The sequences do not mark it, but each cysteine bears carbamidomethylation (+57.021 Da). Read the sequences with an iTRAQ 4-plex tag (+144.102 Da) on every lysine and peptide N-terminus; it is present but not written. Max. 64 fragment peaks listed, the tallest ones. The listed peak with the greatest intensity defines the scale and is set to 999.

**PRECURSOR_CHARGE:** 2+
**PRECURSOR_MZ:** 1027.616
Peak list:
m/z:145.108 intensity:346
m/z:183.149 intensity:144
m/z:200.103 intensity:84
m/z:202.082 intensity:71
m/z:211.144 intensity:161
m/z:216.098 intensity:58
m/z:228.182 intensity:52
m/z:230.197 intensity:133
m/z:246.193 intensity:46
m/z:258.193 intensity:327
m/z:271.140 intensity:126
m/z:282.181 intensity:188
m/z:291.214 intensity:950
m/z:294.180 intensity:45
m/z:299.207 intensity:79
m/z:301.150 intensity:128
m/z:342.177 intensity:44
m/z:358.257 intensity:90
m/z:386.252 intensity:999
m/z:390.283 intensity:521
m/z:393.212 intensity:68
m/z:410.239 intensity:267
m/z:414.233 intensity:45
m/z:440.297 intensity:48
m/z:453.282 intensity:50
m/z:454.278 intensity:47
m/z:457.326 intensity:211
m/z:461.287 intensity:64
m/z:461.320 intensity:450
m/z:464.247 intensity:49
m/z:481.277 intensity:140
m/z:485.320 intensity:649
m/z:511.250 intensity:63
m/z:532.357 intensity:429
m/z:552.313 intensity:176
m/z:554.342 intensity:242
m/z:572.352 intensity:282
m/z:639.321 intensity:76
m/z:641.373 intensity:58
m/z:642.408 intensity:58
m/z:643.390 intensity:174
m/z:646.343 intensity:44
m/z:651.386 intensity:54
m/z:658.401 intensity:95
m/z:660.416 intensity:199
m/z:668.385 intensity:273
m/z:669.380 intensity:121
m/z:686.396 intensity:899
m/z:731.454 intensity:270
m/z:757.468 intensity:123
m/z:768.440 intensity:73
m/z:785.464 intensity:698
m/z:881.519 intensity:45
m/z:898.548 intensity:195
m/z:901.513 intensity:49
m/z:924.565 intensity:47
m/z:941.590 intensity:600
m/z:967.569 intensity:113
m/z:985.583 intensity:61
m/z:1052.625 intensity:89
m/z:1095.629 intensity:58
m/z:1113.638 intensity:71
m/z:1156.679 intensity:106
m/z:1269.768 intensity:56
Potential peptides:
1. LQVSNVLSQPLAQAAVK (99%)
Mods: only the fixed ones
Molecular formula: C86[13C]6H160N24[15N]2O26
Calculated monoisotopic mass: 2053.2139 Da
Intensity explained: 91%
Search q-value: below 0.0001
Protein: Dolichyl-diphosphooligosaccharide--protein glycosyltransferase subunit 2 (Rpn2, Q9DBG6)
Taxon: Mus musculus
Explained peaks:
386.25	b2
291.21	y1
686.40	b5
785.46	b6
485.32	b3
941.59	y8
390.28	y2
461.32	y3
532.36	y4
145.11	cleaved tag
258.19	b1
572.35	b4
668.39	b5-H2O
731.45	y6
410.24	internal-QPLA
554.34	b4-H2O
457.33	a3
660.42	y5
898.55	b7
282.18	internal-PLA
552.31	internal-PLAQAA
643.39	y5-NH3
211.14	internal-PL
183.15	internal-PL-CO
481.28	internal-PLAQA
230.20	a1
301.15	internal-VSN
271.14	internal-AQA
757.47	a6
967.57	b8-H2O
1156.68	y10
658.40	a5
358.26	a2
1052.63	y9-NH3
200.10	internal-AQ
768.44	b6-NH3
202.08	internal-SN
1113.64	b9
985.58	b8
216.10	internal-SQ
1095.63	b9-H2O
1269.77	y11
924.57	y8-NH3
414.23	internal-SNVL
881.52	b7-NH3
342.18	internal-AQAA

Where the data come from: Taxonomy: Mus musculus. Experimental condition: material: sperm; itraq mix: Cmtm4 knockout and wild type. Enzymatic digestion was performed using trypsin. The instrument was Q Exactive.